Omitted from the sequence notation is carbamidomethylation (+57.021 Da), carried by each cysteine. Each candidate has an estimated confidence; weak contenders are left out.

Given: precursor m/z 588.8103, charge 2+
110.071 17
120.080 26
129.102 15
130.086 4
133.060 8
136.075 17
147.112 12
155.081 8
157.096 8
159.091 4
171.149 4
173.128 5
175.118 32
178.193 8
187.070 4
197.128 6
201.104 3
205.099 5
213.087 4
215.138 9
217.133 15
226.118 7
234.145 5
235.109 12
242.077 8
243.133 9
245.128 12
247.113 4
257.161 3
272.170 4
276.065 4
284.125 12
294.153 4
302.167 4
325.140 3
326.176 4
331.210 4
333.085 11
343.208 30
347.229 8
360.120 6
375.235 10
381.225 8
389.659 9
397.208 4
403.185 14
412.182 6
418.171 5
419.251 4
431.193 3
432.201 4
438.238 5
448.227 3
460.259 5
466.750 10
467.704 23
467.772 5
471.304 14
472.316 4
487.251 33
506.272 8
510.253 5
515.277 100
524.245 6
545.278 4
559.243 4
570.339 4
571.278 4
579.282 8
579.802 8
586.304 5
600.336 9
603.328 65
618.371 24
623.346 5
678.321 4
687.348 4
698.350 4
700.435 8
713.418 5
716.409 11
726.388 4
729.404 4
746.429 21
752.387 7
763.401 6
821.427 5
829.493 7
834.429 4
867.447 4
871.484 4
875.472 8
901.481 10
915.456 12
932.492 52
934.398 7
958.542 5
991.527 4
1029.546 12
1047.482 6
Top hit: FPGEQFKPAR [0.99]
PTMs: none; Theoretical neutral mass: 1175.6087 Da; Precursor mass error: -2.3 ppm; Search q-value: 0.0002; Precursor neutral mass: 1175.606 Da; Order not shown by the fragments: P8-A9
Annotated peaks: y(1) = 175.118; y(3) = 343.208; y(4) = 471.304; y(5) = 618.371; y(6) = 746.429; y(7) = 875.472; y(7)++ = 438.238; y(8) = 932.492; y(8)++ = 466.750; y(9) = 1029.546; y(9)++ = 515.277; b(2) = 245.128; b(4) = 431.193; y(6)-NH3 = 729.404; y(9)-H2O++ = 506.272; a(2) = 217.133; parent-H2O++ = 579.802; int. PGE = 284.125; int. PGEQ = 412.182; int. PGEQFK = 687.348; immonium F = 120.080

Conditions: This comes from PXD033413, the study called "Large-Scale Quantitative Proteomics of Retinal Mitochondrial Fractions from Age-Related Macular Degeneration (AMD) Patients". Organism of origin: Homo sapiens. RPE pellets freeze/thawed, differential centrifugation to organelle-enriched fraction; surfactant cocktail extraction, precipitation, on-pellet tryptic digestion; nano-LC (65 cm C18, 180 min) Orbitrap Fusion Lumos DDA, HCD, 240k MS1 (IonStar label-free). Conditions of this sample: material: retinal pigment epithelium, organelle-enriched fraction; clinical group: early AMD (Minnesota Grading System stage 2). The proteins had been digested by trypsin. The mass spectrometer was Orbitrap Fusion Lumos.